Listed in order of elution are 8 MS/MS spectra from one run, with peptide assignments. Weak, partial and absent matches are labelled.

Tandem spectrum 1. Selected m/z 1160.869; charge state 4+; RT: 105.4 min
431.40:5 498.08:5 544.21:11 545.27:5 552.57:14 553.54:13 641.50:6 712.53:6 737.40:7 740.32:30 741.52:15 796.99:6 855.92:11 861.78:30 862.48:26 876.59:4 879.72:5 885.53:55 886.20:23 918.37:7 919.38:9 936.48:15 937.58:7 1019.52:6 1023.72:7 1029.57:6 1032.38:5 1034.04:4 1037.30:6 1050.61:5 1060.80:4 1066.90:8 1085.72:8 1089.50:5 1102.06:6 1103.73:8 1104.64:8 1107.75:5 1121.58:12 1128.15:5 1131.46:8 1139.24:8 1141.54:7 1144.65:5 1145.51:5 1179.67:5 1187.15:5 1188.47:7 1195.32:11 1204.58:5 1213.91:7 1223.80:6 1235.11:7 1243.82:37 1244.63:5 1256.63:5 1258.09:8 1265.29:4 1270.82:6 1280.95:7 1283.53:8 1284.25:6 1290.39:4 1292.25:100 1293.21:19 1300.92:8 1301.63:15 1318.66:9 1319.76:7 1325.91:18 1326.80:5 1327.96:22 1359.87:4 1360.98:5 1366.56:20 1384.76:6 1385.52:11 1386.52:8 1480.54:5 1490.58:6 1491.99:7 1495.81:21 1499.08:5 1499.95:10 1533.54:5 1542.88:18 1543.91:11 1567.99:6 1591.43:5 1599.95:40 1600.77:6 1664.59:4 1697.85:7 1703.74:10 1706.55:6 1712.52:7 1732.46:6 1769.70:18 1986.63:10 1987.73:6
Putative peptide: (tmt)-NSLPVPVLETYNSC(nem)DAPPPLN(deam)NLSPYRDDGK(tmt)EALK(tmt), 0.55 / (tmt)-NSLPVPVLETYNSC(nem)DAPPPLNN(deam)LSPYRDDGK(tmt)EALK(tmt), 0.25
The peaks do not settle the modification site.
What each peak is, assuming the first:
ion	m/z
b3	544.21
b3 isotope	545.27
y6++	552.57
b5	740.32
b5 isotope	741.52
y19+++	861.78
y20+++	885.53
b7-NH3 or y12++	919.38
b7	936.48
b7 isotope	937.58
y24+++	1066.90
y6-H2O	1085.72
y6	1103.73
y25+++	1121.58
y17++	1195.32
y18++	1243.82
y19++	1292.25
y30+++	1300.92
y20-H2O++	1318.66
y20++	1327.96
y32+++	1366.56
y21++	1385.52
y23++	1542.88
y24++	1599.95
b29++	1769.70

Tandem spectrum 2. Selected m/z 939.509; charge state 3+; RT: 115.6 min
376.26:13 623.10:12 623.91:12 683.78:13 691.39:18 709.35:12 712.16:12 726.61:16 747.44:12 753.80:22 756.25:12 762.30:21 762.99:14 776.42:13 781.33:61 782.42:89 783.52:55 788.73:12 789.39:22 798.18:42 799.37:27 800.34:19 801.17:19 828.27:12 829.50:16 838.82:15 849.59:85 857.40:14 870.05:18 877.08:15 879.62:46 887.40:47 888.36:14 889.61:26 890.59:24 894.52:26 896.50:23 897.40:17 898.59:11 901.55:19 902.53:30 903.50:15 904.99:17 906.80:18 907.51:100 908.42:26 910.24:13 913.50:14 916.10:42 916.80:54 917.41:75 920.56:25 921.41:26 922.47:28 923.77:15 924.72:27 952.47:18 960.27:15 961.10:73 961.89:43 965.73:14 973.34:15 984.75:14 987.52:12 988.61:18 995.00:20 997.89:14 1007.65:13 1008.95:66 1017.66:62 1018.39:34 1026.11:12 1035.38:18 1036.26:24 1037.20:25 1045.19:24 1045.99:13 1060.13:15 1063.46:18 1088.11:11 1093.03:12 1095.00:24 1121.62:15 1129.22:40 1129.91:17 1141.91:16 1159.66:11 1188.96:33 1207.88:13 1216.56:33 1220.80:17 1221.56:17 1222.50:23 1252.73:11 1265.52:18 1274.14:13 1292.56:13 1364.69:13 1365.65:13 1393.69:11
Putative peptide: (tmt)-LRQPPPC(nem)YLTAWDSSTFLPLR picked at isotope +1, 0.90
Theoretical neutral mass: 2814.4730 Da | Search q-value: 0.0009 | Stretches of unproven order: L1-Q3, P4-L9, T10-A11, W12-D13, S14-L18, P19-R21
What each peak is:
ion	m/z
b9++	712.16
b11++	798.18
b6-NH3	901.55
y8	920.56
y9 or b15++	1035.38
y18++	1095.00
b18++	1216.56
y12	1393.69

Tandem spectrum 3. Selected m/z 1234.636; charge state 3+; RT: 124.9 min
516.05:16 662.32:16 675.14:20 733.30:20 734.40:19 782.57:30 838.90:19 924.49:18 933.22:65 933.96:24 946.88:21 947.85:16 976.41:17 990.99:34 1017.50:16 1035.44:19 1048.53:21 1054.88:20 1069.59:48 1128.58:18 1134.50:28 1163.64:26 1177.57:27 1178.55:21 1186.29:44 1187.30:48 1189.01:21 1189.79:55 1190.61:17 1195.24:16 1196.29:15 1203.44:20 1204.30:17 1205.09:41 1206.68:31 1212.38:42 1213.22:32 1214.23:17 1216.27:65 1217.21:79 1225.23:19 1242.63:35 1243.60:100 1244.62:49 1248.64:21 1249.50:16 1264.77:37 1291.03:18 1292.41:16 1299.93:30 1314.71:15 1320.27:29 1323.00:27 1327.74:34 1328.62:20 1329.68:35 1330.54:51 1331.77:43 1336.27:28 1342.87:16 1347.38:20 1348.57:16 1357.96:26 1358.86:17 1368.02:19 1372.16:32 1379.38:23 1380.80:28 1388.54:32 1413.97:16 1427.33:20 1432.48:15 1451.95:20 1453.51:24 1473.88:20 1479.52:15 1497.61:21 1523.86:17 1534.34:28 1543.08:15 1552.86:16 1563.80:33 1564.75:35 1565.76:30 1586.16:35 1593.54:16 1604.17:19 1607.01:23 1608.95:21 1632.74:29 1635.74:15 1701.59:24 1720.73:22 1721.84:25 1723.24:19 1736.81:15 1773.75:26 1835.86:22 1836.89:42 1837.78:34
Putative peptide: (tmt)-AHGPQLLTAMVSGLDDGDEPHSPVALEAMVGLSR picked at isotope +2, 0.80
What each peak is:
ion	m/z
y6	662.32
b11++	675.14
y7	733.30
y15++	782.57
y18++	933.22
b17++ or b26+++	946.88
b21++	1186.29
y12	1242.63
y13	1329.68
y15	1563.80
y15 isotope	1564.75
b15	1720.73
b15 isotope	1721.84
b16	1835.86

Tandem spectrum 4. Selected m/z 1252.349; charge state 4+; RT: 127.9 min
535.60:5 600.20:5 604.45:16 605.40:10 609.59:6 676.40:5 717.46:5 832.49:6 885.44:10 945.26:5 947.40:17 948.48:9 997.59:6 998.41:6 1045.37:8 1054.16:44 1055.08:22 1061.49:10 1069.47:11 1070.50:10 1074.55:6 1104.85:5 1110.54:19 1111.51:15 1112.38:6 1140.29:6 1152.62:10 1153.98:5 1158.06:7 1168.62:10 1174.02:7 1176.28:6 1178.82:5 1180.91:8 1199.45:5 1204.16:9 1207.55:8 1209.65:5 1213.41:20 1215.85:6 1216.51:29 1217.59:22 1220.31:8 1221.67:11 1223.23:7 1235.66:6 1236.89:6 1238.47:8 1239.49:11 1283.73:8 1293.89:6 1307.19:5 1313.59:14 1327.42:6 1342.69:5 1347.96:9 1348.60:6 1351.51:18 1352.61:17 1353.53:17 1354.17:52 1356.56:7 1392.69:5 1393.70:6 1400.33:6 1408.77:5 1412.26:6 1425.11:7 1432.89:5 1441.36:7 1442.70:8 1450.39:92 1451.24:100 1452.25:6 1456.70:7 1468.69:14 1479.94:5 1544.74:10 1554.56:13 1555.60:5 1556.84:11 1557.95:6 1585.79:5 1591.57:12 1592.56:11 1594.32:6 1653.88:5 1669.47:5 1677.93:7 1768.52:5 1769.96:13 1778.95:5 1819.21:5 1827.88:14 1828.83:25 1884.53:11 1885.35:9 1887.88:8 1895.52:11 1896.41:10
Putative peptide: (tmt)-ENGLNAGLAFPTGC(nem)SLNNC(nem)AAHYTPNAGDTTVLQYDDIC(nem)K(tmt) picked at isotope +1, 0.80
What each peak is:
ion	m/z
y2	604.45
y8++	676.40
y3	717.46
y4	832.49
b7	885.44
y5	947.40
y5 isotope	948.48
y16++	1054.16
b9	1069.47
y6	1110.54
y6 isotope	1111.51
b10-NH3	1199.45
b10	1216.51
b10 isotope	1217.59
y7	1238.47
b11	1313.59
y8	1351.51
y8 isotope	1352.61
b24++ or y9	1450.39
y24-H2O++	1544.74
b27++	1591.57
y26++	1653.88
b32++	1827.88
b33++	1884.53
y30++	1895.52

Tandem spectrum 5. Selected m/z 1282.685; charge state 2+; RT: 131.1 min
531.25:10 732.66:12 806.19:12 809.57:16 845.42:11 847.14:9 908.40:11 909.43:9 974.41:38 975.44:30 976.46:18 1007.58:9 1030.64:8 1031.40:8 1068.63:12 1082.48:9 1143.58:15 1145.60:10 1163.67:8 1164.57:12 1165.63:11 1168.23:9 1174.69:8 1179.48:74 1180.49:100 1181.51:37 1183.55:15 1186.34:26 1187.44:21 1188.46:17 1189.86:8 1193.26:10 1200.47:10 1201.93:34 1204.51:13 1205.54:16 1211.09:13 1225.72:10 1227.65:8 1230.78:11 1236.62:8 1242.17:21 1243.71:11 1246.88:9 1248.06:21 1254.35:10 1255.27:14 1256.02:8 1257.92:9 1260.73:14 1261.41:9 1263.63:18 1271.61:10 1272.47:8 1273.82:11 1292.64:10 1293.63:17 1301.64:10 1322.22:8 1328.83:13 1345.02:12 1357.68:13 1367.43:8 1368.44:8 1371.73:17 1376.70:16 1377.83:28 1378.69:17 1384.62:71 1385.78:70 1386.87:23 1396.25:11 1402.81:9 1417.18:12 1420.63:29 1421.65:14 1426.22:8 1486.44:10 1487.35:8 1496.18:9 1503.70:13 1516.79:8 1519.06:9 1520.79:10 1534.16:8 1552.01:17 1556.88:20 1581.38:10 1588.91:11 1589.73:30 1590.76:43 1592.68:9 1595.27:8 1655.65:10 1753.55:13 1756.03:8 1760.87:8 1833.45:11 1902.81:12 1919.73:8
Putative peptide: (tmt)-TLSLSGNQLGALPPQLC(nem)C(nem)LR picked at isotope +1, 0.55
What each peak is:
ion	m/z
b3	531.25
b8	1030.64
y7	1082.48
b9	1143.58
y8	1179.48
b10-NH3	1183.55
b10	1200.47
b11	1271.61
b11 isotope	1272.47
y9	1292.64
b12	1384.62
b12 isotope	1385.78
y11	1420.63
y11 isotope	1421.65
y16	1919.73

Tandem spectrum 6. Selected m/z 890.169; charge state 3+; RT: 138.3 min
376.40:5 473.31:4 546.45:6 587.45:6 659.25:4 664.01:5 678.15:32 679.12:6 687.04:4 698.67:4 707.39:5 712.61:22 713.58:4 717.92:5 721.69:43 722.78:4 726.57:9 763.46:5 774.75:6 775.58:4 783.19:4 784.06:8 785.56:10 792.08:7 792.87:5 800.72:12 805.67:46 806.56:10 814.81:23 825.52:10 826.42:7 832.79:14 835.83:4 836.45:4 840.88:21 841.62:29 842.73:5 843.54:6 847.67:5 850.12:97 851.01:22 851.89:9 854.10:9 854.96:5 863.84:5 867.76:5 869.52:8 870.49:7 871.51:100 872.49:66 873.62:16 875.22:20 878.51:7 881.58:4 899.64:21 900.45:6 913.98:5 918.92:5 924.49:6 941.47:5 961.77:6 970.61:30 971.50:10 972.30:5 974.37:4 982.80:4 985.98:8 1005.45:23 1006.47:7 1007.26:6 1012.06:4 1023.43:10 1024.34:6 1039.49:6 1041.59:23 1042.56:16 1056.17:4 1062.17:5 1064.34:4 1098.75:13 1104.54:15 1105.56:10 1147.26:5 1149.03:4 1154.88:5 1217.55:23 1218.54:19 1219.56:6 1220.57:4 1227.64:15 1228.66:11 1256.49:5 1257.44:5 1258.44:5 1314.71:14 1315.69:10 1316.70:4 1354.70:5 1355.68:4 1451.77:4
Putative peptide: (tmt)-MLISSEDVLHSWAVPS(fo)LGLK(tmt), 0.85
Theoretical neutral mass: 2667.4712 Da | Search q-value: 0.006 | Stretches of unproven order: M1-I3, S4-D7, P15-L17, G18-L19
What each peak is:
ion	m/z
y3	546.45
b3	587.45
b10++	678.15
b11-H2O++	712.61
b11++	721.69
y11++	726.57
b12-H2O++	805.67
b12++	814.81
y13++	832.79
b13-H2O++	840.88
b13++	850.12
y6	871.51
y6 isotope	872.49
b14++	899.64
y7	970.61
y7 isotope	971.50
b7 or b16++	1005.45
y8	1041.59
y8 isotope	1042.56
b17++	1062.17
b8	1104.54
b8 isotope	1105.56
b19++	1147.26
b9	1217.55
b9 isotope	1218.54
y9	1227.64
y9 isotope	1228.66
y10	1314.71
y10 isotope	1315.69
b10	1354.70
b10 isotope	1355.68
y11	1451.77

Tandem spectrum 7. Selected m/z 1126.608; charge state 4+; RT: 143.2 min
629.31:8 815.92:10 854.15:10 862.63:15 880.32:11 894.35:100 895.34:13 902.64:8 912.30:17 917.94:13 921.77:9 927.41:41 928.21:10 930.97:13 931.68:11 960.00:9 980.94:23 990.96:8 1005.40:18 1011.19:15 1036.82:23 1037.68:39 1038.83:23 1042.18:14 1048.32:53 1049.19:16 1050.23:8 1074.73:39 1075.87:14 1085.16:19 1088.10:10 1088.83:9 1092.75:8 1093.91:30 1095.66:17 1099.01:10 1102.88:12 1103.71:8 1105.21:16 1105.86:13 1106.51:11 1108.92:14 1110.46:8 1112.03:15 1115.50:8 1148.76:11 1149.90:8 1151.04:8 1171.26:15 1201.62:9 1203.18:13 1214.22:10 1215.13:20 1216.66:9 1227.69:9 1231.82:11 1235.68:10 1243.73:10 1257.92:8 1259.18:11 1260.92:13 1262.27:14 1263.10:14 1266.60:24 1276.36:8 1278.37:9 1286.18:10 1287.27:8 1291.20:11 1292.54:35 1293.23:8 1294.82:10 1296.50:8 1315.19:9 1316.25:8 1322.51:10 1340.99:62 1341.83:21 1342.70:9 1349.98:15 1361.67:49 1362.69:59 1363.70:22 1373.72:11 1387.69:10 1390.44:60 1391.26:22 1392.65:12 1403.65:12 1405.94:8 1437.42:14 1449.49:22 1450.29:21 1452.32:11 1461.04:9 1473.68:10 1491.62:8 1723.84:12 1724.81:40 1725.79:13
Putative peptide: (tmt)-NLGDVGEK(tmt)ETETEVLLLEHDVPHQPFSQAVLSFLPR picked at isotope +1, 0.30 / (tmt)-NLGDVGEK(tmt)ETETEVLLLEHDVPHQPFSQ(deam)AVLSFLPR, 0.30 / (tmt)-NLGDVGEK(tmt)ETETEVLLLEHDVPHQ(deam)PFSQAVLSFLPR, 0.20
What each peak is, assuming the first:
ion	m/z
b4	629.31
b11++	815.92
b20+++	894.35
y8	902.64
b21+++	927.41
b13++	930.97
b24+++	1048.32
y19++	1102.88
b20++	1340.99
y12	1361.67
b21++	1390.44
y15	1723.84

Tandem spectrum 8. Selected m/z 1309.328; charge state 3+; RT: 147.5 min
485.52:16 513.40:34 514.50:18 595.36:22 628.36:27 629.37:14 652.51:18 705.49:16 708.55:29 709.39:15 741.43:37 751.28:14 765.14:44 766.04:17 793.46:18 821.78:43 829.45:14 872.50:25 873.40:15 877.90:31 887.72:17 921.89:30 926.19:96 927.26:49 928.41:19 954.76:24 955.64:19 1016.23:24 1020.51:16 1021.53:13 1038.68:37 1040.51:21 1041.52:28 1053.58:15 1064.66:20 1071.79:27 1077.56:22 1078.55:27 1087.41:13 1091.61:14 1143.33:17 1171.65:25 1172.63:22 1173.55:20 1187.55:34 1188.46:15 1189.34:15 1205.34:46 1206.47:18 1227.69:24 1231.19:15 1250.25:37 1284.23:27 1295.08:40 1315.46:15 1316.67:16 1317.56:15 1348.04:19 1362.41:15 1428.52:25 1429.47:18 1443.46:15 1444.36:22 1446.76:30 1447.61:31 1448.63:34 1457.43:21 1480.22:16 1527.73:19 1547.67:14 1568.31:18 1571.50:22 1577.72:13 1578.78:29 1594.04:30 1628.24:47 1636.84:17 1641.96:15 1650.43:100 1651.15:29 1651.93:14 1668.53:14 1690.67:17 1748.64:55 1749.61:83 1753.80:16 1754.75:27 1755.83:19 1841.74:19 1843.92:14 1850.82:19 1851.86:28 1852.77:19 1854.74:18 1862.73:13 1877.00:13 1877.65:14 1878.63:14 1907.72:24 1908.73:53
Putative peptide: (tmt)-DHLPTPGEEPLILM(ox)C(nem)GPPPMIQFAC(nem)LPNLER picked at isotope +2, 0.85 / (tmt)-DHLPTPGEEPLILM(ox)C(nem)GPPPMIQ(deam)FAC(nem)LPNLER picked at isotope +1, 0.05
The 1 Da shift has two readings: isotope or deamidation.
Theoretical neutral mass: 3922.9333 Da | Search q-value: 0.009 | Stretches of unproven order: D1-L3, P4-T5, P6-E9, P10-L11, M14-C15, P18-M20, P27-R31
What each peak is, assuming the first:
ion	m/z
y7++	485.52
b3	595.36
y5	628.36
y5 isotope	629.37
b11++	708.55
y6	741.43
b12++	765.14
b5	793.46
b13++	821.78
b6-H2O	872.50
b6-H2O isotope	873.40
y15++	926.19
y16++	954.76
y8	1040.51
y9	1187.55
y9 isotope	1188.46
b9	1205.34
b9 isotope	1206.47
y10	1315.46
y11	1428.52
y11 isotope	1429.47
b13	1641.96
y14	1753.80
y15	1850.82

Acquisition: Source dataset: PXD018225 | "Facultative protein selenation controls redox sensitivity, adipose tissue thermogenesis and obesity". Source species: Mus musculus. The proteins underwent trypsin digestion. Instrument: LTQ Orbitrap Velos; fragmentation: CID. MS2 resolution: low (0.5 m/z tolerance).